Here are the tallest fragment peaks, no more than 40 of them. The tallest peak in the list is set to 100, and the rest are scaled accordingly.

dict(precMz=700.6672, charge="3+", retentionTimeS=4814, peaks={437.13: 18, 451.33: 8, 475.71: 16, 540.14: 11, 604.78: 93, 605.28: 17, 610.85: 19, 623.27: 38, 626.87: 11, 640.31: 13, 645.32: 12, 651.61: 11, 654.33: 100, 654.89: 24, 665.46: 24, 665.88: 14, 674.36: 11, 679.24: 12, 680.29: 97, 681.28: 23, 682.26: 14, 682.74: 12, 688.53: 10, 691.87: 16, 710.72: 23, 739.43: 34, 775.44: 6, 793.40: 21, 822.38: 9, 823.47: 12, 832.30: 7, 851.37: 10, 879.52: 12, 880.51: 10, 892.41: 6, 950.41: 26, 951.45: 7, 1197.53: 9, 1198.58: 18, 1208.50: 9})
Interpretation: (+304.21)-TDGSDAVEEVIGWM(+15.99)DR - high, 99%
PTMs: a TMTpro tag on the N-terminus and oxidation on M14
Calculated monoisotopic mass: 2098.9802 Da
Mass error: -0.2 ppm
Share of listed intensity explained: 66%
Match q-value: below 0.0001
Neutral mass: 2098.980 Da
Stretches of unproven order: T1-S4, D5-A6, M14-R16
Labelled peaks: {"b10^2": 654.33, "y5": 680.29, "b9^2": 604.78, "y4": 623.27, "b12^2": 739.43, "b7": 950.41, "b4": 665.46, "y5 iso1": 681.28, "y6": 793.40, "y3": 437.13, "b13-18^2 or a6": 823.47, "b10-18^2": 645.32, "b8^2": 540.14, "b6": 851.37, "b9": 1208.50, "b13^2": 832.30, "b7 iso1": 951.45, "y6-18": 775.44, "y7": 892.41}

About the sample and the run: The sample was taken from Streptomyces formicae. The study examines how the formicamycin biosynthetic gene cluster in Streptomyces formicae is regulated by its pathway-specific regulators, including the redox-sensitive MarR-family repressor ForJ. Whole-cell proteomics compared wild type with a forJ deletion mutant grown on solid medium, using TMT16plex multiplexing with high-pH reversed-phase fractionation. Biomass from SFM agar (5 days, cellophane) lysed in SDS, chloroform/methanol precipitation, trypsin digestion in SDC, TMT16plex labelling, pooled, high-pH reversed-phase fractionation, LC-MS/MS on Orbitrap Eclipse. Sample details: material: whole-cell biomass; medium: SFM agar; time: 5 days growth. Protease: trypsin. Fragmentation: CID; instrument: Orbitrap Eclipse. Fragment m/z values are accurate only to about 0.5.